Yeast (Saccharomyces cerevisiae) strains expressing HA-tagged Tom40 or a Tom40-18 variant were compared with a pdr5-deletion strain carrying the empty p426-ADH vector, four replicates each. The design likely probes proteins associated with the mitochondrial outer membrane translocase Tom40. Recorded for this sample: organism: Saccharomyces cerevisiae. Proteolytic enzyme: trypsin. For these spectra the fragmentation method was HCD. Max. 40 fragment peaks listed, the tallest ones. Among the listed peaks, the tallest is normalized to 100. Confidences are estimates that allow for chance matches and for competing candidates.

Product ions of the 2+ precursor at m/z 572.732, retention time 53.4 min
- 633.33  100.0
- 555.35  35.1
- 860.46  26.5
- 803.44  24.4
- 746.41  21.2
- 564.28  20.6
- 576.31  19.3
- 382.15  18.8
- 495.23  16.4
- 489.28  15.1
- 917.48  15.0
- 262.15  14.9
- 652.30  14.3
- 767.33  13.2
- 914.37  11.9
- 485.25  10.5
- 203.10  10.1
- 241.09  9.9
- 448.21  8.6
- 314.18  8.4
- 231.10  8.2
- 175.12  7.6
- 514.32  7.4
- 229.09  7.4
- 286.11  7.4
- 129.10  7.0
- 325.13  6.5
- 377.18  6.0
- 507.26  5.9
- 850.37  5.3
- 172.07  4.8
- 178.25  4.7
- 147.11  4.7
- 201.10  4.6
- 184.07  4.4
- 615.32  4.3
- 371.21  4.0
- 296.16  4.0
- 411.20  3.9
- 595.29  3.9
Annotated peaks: 175.12 y1; 262.15 y2; 377.18 y3; 448.21 y4; 595.29 y5; 652.30 y6; 767.33 y7; 914.37 y8; 231.10 b2; 850.37 y8-CH4SO; 203.10 a2
Ranked matches:
1) TEM[+15.9949]DGFADSR | 99%
Modifications: oxidation on M3
Share of listed intensity explained: 20%
Cleavages seen: 8 of 9
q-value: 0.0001
Measured neutral mass: 1143.449 Da
Order not shown by the fragments: T1-E2